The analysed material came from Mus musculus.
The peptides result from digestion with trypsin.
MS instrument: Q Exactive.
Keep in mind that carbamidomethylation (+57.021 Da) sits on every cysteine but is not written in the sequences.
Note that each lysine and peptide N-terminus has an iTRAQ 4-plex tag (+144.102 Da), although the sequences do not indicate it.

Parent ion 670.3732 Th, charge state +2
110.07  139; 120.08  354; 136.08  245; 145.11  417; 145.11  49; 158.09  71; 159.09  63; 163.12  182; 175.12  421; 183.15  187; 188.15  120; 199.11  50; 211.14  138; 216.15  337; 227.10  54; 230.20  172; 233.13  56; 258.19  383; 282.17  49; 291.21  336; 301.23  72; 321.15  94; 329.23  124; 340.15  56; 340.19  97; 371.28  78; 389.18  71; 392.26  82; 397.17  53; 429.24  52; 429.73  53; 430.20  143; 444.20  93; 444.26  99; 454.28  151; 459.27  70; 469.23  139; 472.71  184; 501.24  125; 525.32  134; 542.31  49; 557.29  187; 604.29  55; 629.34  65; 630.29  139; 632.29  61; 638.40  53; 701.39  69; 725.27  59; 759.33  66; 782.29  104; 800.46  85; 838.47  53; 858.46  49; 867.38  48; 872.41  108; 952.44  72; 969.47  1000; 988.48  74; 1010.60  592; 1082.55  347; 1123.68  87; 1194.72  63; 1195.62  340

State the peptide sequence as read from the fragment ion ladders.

The precursor appears at m/z 670.3732 with charge 2+; its neutral mass is 1338.732 Da.

Reading from the C-terminal end, the y series starts at water plus a proton (19.018):
y1 175.12: +156.10 = R
y3 501.24: +326.12 = a mass that would fit Y + Y
y4 630.29: +129.05 = E
y5 759.33: +129.04 = E
y6 872.41: +113.08 = L/I
y7 969.47: +97.06 = P
y8 1082.55: +113.08 = L/I
Last y ion to whole peptide (MH+): 257.19 = L/I with the terminal +144.10

b ladder, starting at 1.007 for a proton, read from the N-terminus:
b1 258.19: +257.18 = L/I with the terminal +144.10
b2 371.28: +113.09 = L/I

Sequence with mass gaps: LLPLEE{326.12}R. I and L are not distinguished.

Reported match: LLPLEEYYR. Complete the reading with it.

YY accounts for the 326.12 gap (calc. 326.127).
Whole peptide: calculated 1338.731 Da, measured 1338.732.

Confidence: near certain
What each peak is:
ion	m/z
y1	175.12
y3	501.24
y4	630.29
y5	759.33
y6	872.41
y7	969.47
y8	1082.55
b1	258.19
b2	371.28
y1-NH3	158.09
y2-NH3	321.15
y7-NH3	952.44
a1	230.20
int PLE	340.19
int PLEE	469.23
int PLEEY	632.29
immonium Y	136.08
whole tag	145.11